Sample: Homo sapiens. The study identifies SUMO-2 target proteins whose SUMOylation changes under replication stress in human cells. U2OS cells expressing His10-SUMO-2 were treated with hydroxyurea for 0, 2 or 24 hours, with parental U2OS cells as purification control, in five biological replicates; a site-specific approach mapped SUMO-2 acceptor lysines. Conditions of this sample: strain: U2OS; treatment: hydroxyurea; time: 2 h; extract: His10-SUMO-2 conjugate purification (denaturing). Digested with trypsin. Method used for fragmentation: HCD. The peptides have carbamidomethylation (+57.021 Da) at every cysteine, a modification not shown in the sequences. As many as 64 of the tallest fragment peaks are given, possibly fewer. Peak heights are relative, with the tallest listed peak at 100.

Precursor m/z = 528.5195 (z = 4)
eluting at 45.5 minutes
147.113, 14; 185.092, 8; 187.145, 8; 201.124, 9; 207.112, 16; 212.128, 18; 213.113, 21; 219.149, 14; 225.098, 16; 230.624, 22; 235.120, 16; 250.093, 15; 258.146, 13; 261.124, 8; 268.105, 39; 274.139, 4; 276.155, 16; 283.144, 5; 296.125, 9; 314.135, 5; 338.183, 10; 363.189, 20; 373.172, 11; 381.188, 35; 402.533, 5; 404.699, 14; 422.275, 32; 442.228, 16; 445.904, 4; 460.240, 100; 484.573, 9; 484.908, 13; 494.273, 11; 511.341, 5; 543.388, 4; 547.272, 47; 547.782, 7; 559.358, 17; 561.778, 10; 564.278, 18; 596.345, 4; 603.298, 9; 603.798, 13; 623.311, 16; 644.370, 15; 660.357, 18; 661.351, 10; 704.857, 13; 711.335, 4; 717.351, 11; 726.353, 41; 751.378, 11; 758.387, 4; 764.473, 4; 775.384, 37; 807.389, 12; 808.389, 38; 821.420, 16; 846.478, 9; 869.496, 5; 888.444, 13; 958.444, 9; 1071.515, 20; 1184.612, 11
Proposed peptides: {"(+43.01)-SHILEQHPHTLDLSPSEK": "99%"}
Mods: carbamylation on the N-terminus
Elemental formula: C91H143N27O31
Theoretical neutral mass: 2110.0443 Da
Precursor mass error: +2.2 ppm
Bond coverage: 13 of 17
Labelled peaks:
147.113, 14 = y1+; 185.092, 8 = int. SP; 187.145, 8 = ?; 201.124, 9 = int. LS; 207.112, 16 = ?; 212.128, 18 = ?; 213.113, 21 = ?; 219.149, 14 = ?; 225.098, 16 = ?; 230.624, 22 = y4++; 235.120, 16 = int. HP; 250.093, 15 = b2-H2O+; 258.146, 13 = y2-H2O+; 261.124, 8 = ?; 268.105, 39 = b2+; 274.139, 4 = y5++; 276.155, 16 = y2+; 283.144, 5 = ?; 296.125, 9 = int. PSE-H2O; 314.135, 5 = int. PSE; 338.183, 10 = ?; 363.189, 20 = y3+; 373.172, 11 = ?; 381.188, 35 = b3+; 402.533, 5 = ?; 404.699, 14 = ?; 422.275, 32 = ?; 442.228, 16 = y4-H2O+; 445.904, 4 = ?; 460.240, 100 = y4+; 484.573, 9 = b12+++; 484.908, 13 = b12+++ iso1; 494.273, 11 = b4+; 511.341, 5 = ?; 543.388, 4 = ?; 547.272, 47 = y5+; 547.782, 7 = ?; 559.358, 17 = ?; 561.778, 10 = b9++; 564.278, 18 = int. PHTLD; 596.345, 4 = ?; 603.298, 9 = b10-H2O++; 603.798, 13 = b10-H2O++ iso1; 623.311, 16 = b5+; 644.370, 15 = ?; 660.357, 18 = y6+; 661.351, 10 = ?; 704.857, 13 = ?; 711.335, 4 = ?; 717.351, 11 = b12-H2O++; 726.353, 41 = b12++; 751.378, 11 = b6+; 758.387, 4 = ?; 764.473, 4 = ?; 775.384, 37 = y7+; 807.389, 12 = ?; 808.389, 38 = ?; 821.420, 16 = ?; 846.478, 9 = ?; 869.496, 5 = ?; 888.444, 13 = ?; 958.444, 9 = ?; 1071.515, 20 = ?; 1184.612, 11 = ?